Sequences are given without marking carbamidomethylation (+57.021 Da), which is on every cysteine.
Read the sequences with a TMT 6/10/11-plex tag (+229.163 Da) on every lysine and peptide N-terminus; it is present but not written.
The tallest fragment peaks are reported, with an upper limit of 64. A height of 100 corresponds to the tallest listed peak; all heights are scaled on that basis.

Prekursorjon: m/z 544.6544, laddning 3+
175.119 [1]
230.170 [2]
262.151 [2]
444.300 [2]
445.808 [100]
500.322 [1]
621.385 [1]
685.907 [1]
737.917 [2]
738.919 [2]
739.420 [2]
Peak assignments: y(1) (175.119), y(2) (262.151), b(6)^2 (500.322), b(8)^2 (621.385), b(9)^2 (685.907), intact tag (230.170)
Peptide call: KVQGGALEESR
ID confidence: 90%
Bond coverage: 4 of 10
Observed mass: 1630.941 Da
Stretches of unproven order: K1-A6, L7-E8

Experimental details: Taxon: Rattus norvegicus. RIPA lysis, TCEP reduction, iodoacetamide alkylation, methanol/chloroform precipitation, trypsin/LysC digestion, TMT10plex labelling and pooling, TiO2 phosphopeptide enrichment; nano RP-LC MS/MS on an LTQ Orbitrap Elite with C18 PepMap columns. Digestion protease: trypsin. The mass spectrometer was LTQ Orbitrap Elite.